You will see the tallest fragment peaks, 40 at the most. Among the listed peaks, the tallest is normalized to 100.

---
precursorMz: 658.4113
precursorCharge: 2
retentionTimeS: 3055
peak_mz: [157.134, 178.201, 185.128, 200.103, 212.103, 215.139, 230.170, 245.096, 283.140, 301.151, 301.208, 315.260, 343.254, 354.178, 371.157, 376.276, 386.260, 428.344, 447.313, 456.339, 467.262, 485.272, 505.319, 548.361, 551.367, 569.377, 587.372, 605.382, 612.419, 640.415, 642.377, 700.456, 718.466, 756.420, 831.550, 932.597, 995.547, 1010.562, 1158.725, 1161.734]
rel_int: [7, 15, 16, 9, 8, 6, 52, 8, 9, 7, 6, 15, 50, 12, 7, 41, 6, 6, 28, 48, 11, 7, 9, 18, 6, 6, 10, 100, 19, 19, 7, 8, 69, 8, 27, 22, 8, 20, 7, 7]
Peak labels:
- 376.28: y1 +K(+229.16)
- 447.31: y2 +A
- 548.36: y3 +T
- 605.38: y4 +G
- 718.47: y5 +L
- 831.55: y6 +L
- 932.60: y7 +T
- 185.13: b2 +IA
- 485.27: b5 +AQT
- 587.37: y4-H2O
- 700.46: y5-H2O
- 467.26: b5-H2O
- 157.13: a2
- 200.10: internal AQ
- 215.14: internal TL
- 283.14: internal AQT-H2O
- 301.15: internal AQT
- 230.17: cleaved tag
Candidate peptides:
* IAAQTLLGTAK(+229.16) [very high, 99%]
Chemical formula: C56[13C]4H107N14[15N]O17 | Monoisotopic mass: 1314.8074 Da | Error: +0.5 ppm | Intensity explained: 60% | Backbone bonds with an ion: 8 of 10 | From protein: Pyrroline-5-carboxylate reductase 3 (Pycr3, Q9DCC4) | Position in protein: 208-218 | Neutral mass: 1314.808 Da

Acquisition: Source organism: Mus musculus. Conditions of this sample: run type: fraction series; material: liver; genotype: Hlcs floxed; time: 24 h fasted; tmt mix: eGFP-injected control and iCre-injected Hlcs liver knockout; fraction: 4. Enzyme: trypsin. Note that the data were acquired on Orbitrap Fusion Lumos with HCD fragmentation.